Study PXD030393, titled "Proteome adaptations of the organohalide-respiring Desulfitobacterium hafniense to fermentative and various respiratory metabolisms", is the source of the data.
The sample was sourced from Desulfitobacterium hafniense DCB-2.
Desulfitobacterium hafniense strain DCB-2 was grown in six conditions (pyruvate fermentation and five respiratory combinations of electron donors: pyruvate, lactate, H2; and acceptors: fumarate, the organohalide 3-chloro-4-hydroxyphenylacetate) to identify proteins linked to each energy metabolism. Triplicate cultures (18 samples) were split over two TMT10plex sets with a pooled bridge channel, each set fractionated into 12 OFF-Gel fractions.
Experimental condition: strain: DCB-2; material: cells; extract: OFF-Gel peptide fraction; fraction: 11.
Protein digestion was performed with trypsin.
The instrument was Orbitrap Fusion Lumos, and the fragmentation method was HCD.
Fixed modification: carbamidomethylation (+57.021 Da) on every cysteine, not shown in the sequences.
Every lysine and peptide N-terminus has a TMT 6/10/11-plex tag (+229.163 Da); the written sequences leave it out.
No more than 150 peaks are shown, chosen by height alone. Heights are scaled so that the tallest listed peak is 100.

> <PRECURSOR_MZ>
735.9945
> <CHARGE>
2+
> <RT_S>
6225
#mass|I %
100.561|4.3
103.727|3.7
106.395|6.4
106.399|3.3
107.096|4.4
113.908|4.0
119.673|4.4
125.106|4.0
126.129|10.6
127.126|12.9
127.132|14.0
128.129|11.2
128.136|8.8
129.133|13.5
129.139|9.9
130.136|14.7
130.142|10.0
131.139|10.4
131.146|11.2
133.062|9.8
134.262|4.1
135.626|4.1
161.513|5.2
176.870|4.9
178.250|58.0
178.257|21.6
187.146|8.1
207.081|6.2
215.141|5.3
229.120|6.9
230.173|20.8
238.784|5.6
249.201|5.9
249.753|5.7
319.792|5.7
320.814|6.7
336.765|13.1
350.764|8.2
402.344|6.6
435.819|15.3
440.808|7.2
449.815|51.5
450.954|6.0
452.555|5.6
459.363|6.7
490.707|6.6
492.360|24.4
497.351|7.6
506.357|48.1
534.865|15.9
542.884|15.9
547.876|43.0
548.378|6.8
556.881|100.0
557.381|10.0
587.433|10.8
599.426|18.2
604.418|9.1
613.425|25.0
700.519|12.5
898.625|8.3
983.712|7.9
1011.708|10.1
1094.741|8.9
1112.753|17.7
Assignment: KLPTITLLN
Conf.: 0.99
Cleavages seen: 7 of 8; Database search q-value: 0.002; Protein: RNAP delta factor (Dhaf_4845, B8FZ88); Location: 90-98; Organism: Desulfitobacterium hafniense; Precursor neutral mass: 1469.974 Da; Stretches of unproven order: P3-T4
Fragment annotation:
126.129 reporter ion
127.126 reporter ion
127.132 reporter ion
128.129 reporter ion
128.136 reporter ion
129.133 reporter ion
129.139 reporter ion
130.136 reporter ion
130.142 reporter ion
131.139 reporter ion
131.146 reporter ion
133.062 y1
187.146 int. TI-CO
215.141 int. TI
229.120 y2-NH3
230.173 tag ion
440.808 b4-H2O^2
449.815 b4^2
497.351 b5-H2O^2
506.357 b5^2
547.876 b6-H2O^2
548.378 b6-H2O^2+i
556.881 b6^2
557.381 b6^2+i
587.433 b1
604.418 b7-H2O^2
613.425 b7^2
700.519 b2
898.625 b4
983.712 a5
1011.708 b5
1094.741 b6-H2O
1112.753 b6